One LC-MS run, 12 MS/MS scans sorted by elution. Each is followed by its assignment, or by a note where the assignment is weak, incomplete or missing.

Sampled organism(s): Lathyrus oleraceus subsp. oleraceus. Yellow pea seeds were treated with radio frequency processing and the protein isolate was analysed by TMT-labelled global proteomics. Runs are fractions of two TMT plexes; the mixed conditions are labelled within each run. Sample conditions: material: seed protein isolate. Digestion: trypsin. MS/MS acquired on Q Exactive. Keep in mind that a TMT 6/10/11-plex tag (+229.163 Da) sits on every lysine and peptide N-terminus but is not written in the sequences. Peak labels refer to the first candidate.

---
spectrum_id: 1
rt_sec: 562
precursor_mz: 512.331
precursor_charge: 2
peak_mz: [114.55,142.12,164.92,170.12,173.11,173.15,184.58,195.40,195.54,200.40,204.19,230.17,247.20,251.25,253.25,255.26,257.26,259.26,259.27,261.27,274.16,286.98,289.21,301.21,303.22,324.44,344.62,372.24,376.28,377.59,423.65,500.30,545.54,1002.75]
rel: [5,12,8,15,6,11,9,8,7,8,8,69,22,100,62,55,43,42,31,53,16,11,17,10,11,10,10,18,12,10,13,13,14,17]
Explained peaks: no ion series assigned
Peptide matches: no peptide assigned
Neutral mass: 1022.647 Da

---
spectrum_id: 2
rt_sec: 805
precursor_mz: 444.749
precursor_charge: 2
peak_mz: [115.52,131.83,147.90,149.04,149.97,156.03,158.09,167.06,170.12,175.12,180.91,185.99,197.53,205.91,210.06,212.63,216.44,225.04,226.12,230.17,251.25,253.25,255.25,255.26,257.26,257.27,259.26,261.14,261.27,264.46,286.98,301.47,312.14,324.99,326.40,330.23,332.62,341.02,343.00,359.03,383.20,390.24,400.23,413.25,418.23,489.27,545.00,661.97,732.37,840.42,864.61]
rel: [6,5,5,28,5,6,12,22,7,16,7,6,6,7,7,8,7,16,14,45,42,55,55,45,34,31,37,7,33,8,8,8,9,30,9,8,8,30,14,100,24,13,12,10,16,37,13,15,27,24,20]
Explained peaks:
- y1 +R, 175.12
- y4 +PGA, 400.23
- b2 +GM, 418.23
- b3 +A, 489.27
- y1-NH3, 158.09
- y4-NH3, 383.20
- a2, 390.24
- cleaved tag, 230.17
Peptide matches: {"GMAPGAR": "30%"}
Neutral mass: 887.483 Da

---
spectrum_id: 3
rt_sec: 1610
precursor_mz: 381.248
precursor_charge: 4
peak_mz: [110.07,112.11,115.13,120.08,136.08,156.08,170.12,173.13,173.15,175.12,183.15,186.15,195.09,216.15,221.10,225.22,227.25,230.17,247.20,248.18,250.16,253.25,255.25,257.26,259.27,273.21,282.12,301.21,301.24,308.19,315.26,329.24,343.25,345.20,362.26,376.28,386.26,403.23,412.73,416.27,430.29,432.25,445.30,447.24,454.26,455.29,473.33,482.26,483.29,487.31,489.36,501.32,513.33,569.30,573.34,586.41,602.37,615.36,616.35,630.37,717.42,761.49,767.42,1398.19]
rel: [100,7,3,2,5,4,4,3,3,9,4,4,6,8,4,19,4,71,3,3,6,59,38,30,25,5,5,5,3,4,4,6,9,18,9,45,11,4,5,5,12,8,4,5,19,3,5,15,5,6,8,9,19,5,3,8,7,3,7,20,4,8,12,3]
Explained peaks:
- y1 +K, 376.28
- y2 +I, 489.36
- y3 +P, 586.41
- b1 +D, 345.20
- b2 +H, 482.26
- a2, 454.26
- p^2+, 761.49
- imm(H), 110.07
- cleaved tag, 230.17
Peptide matches: {"DHPKPIK": "80%"}
Neutral mass: 1520.963 Da

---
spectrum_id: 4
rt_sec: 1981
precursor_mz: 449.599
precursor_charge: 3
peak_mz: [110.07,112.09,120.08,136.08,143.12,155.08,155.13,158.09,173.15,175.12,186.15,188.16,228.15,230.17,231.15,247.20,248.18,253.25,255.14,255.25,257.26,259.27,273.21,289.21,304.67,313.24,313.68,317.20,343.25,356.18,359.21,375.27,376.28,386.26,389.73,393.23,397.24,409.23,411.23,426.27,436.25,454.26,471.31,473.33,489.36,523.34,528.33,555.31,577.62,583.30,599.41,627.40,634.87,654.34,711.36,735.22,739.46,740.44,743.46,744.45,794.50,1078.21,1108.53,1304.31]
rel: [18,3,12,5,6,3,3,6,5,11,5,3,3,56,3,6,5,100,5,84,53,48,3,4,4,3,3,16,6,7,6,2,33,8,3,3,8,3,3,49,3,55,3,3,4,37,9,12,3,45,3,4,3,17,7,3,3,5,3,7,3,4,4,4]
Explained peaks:
- y1 +K, 376.28
- y2 +F, 523.34
- b1 +S, 317.20
- b2 +H, 454.26
- b3 +E, 583.30
- b4 +A, 654.34
- b5 +G, 711.36
- b5^2+, 356.18
- b2-H2O, 436.25
- a1, 289.21
- a2, 426.27
- a3, 555.31
- imm(H), 110.07
- imm(F), 120.08
- cleaved tag, 230.17
Peptide matches: {"SHEAGIFK": "98%"}
PTMs: only the fixed ones
Taxon: Pisum sativum
Neutral mass: 1345.775 Da

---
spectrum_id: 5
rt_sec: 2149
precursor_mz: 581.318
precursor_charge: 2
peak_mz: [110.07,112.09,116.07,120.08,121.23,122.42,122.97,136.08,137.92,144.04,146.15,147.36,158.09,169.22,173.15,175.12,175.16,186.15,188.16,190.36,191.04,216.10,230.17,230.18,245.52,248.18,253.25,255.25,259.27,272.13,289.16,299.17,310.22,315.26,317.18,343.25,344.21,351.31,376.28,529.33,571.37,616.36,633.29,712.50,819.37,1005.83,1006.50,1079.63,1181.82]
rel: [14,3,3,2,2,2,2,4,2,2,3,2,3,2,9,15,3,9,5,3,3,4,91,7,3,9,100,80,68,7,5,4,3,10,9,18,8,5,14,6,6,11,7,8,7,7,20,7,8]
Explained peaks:
- y1 +R, 175.12
- y2 +N, 289.16
- y5 +SQE, 633.29
- y6 +W, 819.37
- b1 +L, 343.25
- b2 +W, 529.33
- b3 +S, 616.36
- y1-NH3, 158.09
- y2-NH3, 272.13
- a1, 315.26
- imm(R-NH3), 112.09
- cleaved tag, 230.17
Peptide matches: {"LWSQENR": "80%"}
Neutral mass: 1160.621 Da

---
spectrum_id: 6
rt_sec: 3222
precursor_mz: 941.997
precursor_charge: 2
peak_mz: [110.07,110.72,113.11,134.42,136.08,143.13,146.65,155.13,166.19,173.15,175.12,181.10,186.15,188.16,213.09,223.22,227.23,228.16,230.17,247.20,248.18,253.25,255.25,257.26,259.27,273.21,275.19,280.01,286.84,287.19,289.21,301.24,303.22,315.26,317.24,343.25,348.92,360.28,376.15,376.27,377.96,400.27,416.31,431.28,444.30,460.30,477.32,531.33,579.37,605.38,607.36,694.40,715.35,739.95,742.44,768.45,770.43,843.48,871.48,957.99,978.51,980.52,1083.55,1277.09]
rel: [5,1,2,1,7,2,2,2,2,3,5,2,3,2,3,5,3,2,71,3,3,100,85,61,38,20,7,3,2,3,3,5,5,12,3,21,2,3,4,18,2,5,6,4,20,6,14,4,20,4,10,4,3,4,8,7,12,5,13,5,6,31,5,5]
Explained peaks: no ion series assigned
Peptide matches: unassigned
Neutral mass: 1881.979 Da

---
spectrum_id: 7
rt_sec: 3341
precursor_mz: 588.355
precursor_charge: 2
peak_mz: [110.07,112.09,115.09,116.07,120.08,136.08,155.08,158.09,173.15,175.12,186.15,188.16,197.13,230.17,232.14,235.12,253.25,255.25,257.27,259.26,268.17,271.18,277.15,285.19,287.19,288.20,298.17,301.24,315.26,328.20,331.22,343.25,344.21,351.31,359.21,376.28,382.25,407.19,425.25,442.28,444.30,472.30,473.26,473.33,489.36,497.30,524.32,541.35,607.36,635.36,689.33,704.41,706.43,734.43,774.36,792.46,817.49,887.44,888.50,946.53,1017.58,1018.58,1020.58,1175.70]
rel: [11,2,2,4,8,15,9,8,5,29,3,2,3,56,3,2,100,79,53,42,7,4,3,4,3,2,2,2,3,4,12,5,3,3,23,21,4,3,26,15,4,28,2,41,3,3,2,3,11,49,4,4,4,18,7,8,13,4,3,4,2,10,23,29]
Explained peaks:
- y1 +R, 175.12
- y2 +L, 288.20
- y4 +PG, 442.28
- y5 +V, 541.35
- y5^2+, 271.18
- y6 +Y, 704.41
- y7 +L, 817.49
- b1 +E, 359.21
- b2 +L, 472.30
- b3 +Y, 635.36
- b4 +V, 734.43
- b6 +PG, 888.50
- y1-NH3, 158.09
- y3-NH3, 328.20
- y4-NH3, 425.25
- y5-NH3, 524.32
- a1, 331.22
- a2, 444.30
- a3, 607.36
- a4, 706.43
- p, 1175.70
- int(PGL), 268.17
- imm(R-NH3), 112.09
- imm(Y), 136.08
- cleaved tag, 230.17
Peptide matches: {"ELYVPGLR": "90%"}
PTMs: only the fixed ones
Taxon: Pisum sativum
Neutral mass: 1174.695 Da

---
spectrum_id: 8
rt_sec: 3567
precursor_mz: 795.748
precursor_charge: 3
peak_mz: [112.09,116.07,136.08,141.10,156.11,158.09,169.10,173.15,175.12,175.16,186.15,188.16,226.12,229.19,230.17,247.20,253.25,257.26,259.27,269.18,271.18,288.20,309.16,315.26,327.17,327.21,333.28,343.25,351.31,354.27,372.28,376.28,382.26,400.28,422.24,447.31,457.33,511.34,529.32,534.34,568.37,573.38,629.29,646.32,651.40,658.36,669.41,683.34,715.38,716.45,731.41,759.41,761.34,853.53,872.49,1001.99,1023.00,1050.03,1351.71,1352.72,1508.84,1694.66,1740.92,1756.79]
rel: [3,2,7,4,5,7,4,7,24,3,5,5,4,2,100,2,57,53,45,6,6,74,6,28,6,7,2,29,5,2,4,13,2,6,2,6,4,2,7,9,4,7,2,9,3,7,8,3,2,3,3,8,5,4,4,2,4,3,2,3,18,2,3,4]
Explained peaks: no ion series assigned
Peptide matches: no peptide assigned
Neutral mass: 2384.222 Da

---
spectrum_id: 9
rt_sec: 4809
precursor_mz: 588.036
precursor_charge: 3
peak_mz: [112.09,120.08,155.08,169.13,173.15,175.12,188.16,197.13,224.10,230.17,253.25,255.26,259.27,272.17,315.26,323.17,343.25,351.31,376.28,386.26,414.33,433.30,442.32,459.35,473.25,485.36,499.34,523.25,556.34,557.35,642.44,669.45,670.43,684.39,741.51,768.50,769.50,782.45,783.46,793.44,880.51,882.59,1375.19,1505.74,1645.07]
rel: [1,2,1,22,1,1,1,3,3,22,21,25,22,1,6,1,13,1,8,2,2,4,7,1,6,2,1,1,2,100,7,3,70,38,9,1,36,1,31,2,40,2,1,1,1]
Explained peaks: no ion series assigned
Peptide matches: unassigned
Neutral mass: 1761.086 Da

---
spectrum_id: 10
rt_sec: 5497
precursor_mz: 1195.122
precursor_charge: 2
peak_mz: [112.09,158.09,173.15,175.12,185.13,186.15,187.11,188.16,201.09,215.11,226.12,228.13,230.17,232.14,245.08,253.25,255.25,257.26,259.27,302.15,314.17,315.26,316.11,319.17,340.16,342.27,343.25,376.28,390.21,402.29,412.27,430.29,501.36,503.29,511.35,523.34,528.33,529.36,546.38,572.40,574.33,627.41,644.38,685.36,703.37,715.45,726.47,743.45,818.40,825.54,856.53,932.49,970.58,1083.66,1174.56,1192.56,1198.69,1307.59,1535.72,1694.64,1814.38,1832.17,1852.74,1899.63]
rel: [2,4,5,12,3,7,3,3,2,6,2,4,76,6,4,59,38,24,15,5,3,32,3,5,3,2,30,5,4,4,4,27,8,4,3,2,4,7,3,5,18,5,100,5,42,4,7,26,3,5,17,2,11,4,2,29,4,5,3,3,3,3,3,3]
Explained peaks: no ion series assigned
Peptide matches: unassigned
Neutral mass: 2388.229 Da

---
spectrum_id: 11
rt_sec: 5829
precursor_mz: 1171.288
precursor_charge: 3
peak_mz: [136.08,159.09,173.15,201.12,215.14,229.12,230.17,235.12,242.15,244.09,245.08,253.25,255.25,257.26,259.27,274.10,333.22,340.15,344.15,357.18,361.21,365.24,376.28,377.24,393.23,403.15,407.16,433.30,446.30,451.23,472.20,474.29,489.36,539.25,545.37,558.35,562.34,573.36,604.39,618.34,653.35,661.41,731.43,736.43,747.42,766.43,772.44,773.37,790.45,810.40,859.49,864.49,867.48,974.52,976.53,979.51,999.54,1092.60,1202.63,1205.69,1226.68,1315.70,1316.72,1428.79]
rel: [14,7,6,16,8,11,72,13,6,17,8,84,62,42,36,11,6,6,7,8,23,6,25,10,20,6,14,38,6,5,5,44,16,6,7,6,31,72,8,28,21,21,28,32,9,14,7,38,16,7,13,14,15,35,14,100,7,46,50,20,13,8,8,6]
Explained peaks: no ion series assigned
Peptide matches: no confident match
Neutral mass: 3510.842 Da
Part of the spectrum fits: MLVYQDLLTGDELLSDSYPYKEIENGM[Oxidation]LWEVEGK, 4+, precursor 1171.10. Ions: y1 376.28, y2 433.30, b2 474.29, y3 562.34, b3 573.36, y4 661.41, b4 736.43, y5 790.45, b5 864.49, y6 976.53, b6 979.51, b7 1092.60, b8 1205.69

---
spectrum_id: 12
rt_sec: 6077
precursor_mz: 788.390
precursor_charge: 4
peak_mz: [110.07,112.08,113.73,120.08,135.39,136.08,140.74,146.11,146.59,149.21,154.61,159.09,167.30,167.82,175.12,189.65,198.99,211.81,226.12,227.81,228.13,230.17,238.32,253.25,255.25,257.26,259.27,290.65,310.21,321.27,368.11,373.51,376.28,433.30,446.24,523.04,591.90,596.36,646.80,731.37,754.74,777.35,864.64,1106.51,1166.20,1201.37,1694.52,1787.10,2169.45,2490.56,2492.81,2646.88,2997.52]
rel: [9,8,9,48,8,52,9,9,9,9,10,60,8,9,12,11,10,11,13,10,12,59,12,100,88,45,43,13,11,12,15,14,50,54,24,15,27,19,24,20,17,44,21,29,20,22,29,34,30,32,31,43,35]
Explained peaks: no ion series assigned
Peptide matches: unknown
Neutral mass: 3149.531 Da